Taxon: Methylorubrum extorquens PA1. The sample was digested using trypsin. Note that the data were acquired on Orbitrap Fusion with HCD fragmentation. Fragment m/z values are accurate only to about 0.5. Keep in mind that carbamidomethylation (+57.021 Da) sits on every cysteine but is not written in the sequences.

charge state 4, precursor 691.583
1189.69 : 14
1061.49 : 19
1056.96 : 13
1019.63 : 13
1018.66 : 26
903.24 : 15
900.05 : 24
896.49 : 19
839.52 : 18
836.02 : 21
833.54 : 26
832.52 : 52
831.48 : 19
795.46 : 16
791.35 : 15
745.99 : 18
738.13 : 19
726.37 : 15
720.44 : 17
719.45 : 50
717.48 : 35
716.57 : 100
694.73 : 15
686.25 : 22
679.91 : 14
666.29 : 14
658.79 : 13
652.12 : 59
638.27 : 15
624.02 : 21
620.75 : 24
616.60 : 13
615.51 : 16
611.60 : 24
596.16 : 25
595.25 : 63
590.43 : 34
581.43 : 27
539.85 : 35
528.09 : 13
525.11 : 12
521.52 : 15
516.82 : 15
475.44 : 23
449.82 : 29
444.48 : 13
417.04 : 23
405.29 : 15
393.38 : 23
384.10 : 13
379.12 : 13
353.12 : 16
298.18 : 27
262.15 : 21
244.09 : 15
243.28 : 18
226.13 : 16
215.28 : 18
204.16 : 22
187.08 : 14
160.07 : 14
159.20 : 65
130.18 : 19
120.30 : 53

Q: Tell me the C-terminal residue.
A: K, lysine.

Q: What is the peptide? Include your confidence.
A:
  HFTHDFLYQLEWQDALEDGSLAK	99%

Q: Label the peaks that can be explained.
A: y5 at 475.44; y6 at 590.43; y7 at 719.45; y8 at 832.52; y8²⁺ at 417.04; y10 at 1018.66; b4²⁺ at 262.15; b5 at 638.27; b6²⁺ at 393.38; b7²⁺ at 449.82; b8 at 1061.49; b9²⁺ at 595.25; b10²⁺ at 652.12; b11²⁺ at 716.57; y1-NH3 at 130.18; b9 or y20²⁺ at 1189.69; imm(F) at 120.30; imm(W) at 159.20; y7 iso1 at 720.44; y8 iso1 at 833.54; y10 iso1 at 1019.63